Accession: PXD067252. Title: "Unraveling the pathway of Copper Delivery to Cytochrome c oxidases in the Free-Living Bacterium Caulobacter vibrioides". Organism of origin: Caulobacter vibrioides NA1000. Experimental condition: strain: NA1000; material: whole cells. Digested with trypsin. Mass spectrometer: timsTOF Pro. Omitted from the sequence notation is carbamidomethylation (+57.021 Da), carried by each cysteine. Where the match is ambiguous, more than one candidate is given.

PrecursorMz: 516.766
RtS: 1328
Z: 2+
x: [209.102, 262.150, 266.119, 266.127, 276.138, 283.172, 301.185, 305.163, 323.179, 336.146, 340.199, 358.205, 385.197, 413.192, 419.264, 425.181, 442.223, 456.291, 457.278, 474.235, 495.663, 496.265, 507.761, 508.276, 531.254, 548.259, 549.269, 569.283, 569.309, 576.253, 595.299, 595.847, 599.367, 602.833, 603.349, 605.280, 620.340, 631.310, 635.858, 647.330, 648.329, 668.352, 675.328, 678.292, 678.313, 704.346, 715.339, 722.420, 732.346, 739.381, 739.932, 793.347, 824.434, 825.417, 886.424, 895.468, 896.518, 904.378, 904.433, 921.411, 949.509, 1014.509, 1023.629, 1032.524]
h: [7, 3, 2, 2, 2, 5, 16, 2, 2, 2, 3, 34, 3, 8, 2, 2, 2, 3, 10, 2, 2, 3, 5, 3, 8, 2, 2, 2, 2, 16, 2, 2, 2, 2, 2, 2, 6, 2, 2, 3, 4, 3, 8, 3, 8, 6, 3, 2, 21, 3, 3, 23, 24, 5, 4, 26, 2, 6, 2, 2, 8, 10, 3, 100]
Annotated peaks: 301.185 y3+ | 358.205 y4+ | 457.278 y5+ | 620.340 y6+ | 824.434 y8+ | 895.468 y9+ | 209.102 b2+ | 266.127 b3+ | 413.192 b4+ | 576.253 b5+ | 675.328 b6+ | 732.346 b7+ | 886.424 b9+ | 340.199 y4-H2O+ | 385.197 a4+ | 548.259 a5+ | 647.330 a6+ | 507.761 p-H2O++ | 1032.524 p+
Call: HAGFYVGPGK
Reliability: 0.99
Runners-up: none
Mods: none | Calculated mass: 1031.5189 Da | Protein's organism: Caulobacter vibrioides